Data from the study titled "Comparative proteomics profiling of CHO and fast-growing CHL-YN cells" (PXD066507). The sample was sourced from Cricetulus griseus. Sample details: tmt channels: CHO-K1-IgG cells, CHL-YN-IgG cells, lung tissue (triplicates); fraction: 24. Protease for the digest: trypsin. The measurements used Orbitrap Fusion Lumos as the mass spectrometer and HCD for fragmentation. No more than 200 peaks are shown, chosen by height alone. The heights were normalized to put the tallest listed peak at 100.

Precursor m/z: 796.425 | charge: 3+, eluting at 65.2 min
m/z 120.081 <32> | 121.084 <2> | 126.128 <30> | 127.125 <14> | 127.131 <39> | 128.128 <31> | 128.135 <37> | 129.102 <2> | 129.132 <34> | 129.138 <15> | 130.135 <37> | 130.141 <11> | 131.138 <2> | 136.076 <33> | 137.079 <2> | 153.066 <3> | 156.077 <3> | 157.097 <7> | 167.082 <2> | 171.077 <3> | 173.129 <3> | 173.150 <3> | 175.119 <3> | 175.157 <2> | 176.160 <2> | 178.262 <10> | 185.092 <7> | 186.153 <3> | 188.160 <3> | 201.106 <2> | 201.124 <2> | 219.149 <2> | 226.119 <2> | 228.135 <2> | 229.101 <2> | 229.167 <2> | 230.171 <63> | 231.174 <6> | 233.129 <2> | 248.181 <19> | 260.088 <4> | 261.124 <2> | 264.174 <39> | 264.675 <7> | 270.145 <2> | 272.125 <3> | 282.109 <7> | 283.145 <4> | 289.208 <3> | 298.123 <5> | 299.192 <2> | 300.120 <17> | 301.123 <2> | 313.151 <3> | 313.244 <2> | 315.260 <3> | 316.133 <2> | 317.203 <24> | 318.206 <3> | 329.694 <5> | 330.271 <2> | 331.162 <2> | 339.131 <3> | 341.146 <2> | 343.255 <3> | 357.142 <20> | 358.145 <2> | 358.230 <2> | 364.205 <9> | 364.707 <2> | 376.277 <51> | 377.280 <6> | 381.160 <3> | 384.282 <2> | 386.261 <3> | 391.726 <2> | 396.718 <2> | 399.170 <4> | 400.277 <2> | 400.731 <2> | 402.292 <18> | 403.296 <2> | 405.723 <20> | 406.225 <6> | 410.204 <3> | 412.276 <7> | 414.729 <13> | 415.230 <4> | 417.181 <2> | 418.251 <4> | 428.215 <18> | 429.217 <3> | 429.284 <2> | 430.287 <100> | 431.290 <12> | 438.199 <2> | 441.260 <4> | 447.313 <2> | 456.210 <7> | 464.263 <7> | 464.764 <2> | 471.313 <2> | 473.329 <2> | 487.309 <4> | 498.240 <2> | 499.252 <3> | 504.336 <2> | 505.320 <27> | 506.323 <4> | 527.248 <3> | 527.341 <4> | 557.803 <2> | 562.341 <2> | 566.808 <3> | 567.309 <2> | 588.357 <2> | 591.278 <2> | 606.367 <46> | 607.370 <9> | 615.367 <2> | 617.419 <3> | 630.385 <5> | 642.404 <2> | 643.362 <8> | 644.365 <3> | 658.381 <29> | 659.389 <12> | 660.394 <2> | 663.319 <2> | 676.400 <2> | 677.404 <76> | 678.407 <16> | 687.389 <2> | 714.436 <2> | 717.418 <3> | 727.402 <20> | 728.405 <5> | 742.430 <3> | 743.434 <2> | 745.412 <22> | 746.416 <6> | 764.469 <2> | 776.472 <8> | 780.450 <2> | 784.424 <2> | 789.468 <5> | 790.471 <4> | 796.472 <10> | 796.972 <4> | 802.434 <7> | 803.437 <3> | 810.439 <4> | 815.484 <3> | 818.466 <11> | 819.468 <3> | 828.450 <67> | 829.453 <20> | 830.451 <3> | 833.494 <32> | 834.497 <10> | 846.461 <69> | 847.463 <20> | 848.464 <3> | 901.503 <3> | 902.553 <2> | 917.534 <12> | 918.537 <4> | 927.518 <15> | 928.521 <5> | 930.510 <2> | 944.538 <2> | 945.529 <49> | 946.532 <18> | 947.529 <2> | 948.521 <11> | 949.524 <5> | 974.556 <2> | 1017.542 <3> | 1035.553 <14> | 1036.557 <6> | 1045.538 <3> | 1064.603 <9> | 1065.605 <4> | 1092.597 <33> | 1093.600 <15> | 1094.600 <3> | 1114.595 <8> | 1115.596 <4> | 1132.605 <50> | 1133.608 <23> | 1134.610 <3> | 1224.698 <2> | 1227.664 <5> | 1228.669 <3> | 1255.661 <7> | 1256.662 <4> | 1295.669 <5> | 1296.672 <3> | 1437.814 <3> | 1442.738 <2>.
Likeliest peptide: (tmt)-SIPMSTVFYPSDGVATEK(tmt)
Reliability: near certain, 99%
Mods: a TMT 6/10/11-plex tag on the N-terminus and a TMT 6/10/11-plex tag on K18; Bonds covered: 17 of 17; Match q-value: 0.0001; Protein: Transketolase (Tkt, G3GUU5); Protein positions: 439-456; Residues whose order the peaks leave open: none
Assigned peaks: 376.277 = y1, 505.320 = y2, 606.367 = y3, 677.404 = y4, 776.472 = y5, 833.494 = y6, 948.521 = y7, 1035.553 = y8, 1132.605 = y9, 566.808 = y9++, 1295.669 = y10, 1442.738 = y11, 317.203 = b1, 430.287 = b2, 527.341 = b3, 658.381 = b4, 745.412 = b5, 846.461 = b6, 945.529 = b7, 1092.597 = b8, 1255.661 = b9, 487.309 = y2-H2O, 588.357 = y3-H2O, 659.389 = y4-H2O, 815.484 = y6-H2O, 930.510 = y7-H2O, 1017.542 = y8-H2O, 1114.595 = y9-H2O, 557.803 = y9-H2O++, 412.276 = b2-H2O, 727.402 = b5-H2O, 828.450 = b6-H2O, 927.518 = b7-H2O, 289.208 = a1, 402.292 = a2, 630.385 = a4, 717.418 = a5, 818.466 = a6, 917.534 = a7, 1064.603 = a8, 1227.664 = a9, 129.102 = internal GV-CO, 157.097 = internal GV, 167.082 = internal PS-H2O, 173.129 = internal TV-CO, 185.092 = internal PS, 201.106 = internal PM-CO, 201.124 = internal TV, 228.135 = internal GVA, 229.101 = internal PM, 233.129 = internal YP-CO, 260.088 = internal SDG, 261.124 = internal YP, 272.125 = internal DGV, 282.109 = internal PSD-H2O, 298.123 = internal PMS-H2O, 300.120 = internal PSD, 316.133 = internal PMS, 357.142 = internal PSDG, 417.181 = internal PMST, 429.217 = internal IPMS, 456.210 = internal PSDGV, 527.248 = internal PSDGVA, 663.319 = internal PMSTVF, 120.081 = Imm-F, 136.076 = Imm-Y, 230.171 = tag ion, 126.128 = reporter, 127.125 = reporter, 127.131 = reporter, 128.128 = reporter, 128.135 = reporter, 129.132 = reporter, 129.138 = reporter, 130.135 = reporter, 130.141 = reporter, 131.138 = reporter, 121.084 = Imm-F isotope, 137.079 = Imm-Y isotope, 231.174 = tag ion isotope, 301.123 = internal PSD isotope, 318.206 = b1 isotope, 358.145 = internal PSDG isotope, 377.280 = y1 isotope, 403.296 = a2 isotope, 431.290 = b2 isotope, 506.323 = y2 isotope, 567.309 = y9++ isotope, 607.370 = y3 isotope, 660.394 = y4-H2O isotope, 678.407 = y4 isotope, 728.405 = b5-H2O isotope, 746.416 = b5 isotope, 819.468 = a6 isotope, 829.453 = b6-H2O isotope, 830.451 = b6-H2O 2nd isotope, 834.497 = y6 isotope, 847.463 = b6 isotope, 848.464 = b6 2nd isotope, 918.537 = a7 isotope, 928.521 = b7-H2O isotope, 946.532 = b7 isotope, 947.529 = b7 2nd isotope, 949.524 = y7 isotope, 1036.557 = y8 isotope, 1065.605 = a8 isotope, 1093.600 = b8 isotope, 1094.600 = b8 2nd isotope, 1115.596 = y9-H2O isotope, 1133.608 = y9 isotope, 1134.610 = y9 2nd isotope, 1228.669 = a9 isotope, 1256.662 = b9 isotope, 1296.672 = y10 isotope